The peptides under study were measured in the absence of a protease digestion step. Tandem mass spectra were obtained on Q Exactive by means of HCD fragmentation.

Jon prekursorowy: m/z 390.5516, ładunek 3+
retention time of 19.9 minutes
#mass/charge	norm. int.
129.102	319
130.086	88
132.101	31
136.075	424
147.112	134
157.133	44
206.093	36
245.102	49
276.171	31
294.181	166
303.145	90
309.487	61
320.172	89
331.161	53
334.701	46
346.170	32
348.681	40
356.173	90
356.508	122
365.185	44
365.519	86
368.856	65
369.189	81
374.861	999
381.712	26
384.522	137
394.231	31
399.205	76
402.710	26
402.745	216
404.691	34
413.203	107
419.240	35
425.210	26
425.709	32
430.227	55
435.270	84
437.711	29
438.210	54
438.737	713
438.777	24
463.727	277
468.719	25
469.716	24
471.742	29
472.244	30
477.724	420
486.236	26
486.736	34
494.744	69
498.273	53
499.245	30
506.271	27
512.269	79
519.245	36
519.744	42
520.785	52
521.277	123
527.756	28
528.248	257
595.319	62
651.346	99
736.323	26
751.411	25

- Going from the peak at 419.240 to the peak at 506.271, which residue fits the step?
  The two peaks differ by 87.031; this matches serine (S), residue mass 87.032.

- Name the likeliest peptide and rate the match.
  RYVSVRDFK (99%)

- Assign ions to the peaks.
  438.737 [b7^2] | 136.075 [Y immonium] | 129.102 [y1-H2O] | 294.181 [y2] | 147.112 [y1] | 303.145 [b2-NH3] | 320.172 [b2] | 130.086 [y1-NH3] | 512.269 [b8^2] | 430.227 [b7-NH3^2] | 498.273 [y8-H2O^2] | 419.240 [b3] | 276.171 [y2-H2O] | 506.271 [b4] | 751.411 [y6]

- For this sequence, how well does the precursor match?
  The deviation from the calculated m/z of 390.5524 is -2.0 ppm.

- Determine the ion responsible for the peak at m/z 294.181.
  At m/z 294.181: y2, corresponding to the last 2 residues (FK), charge 1+.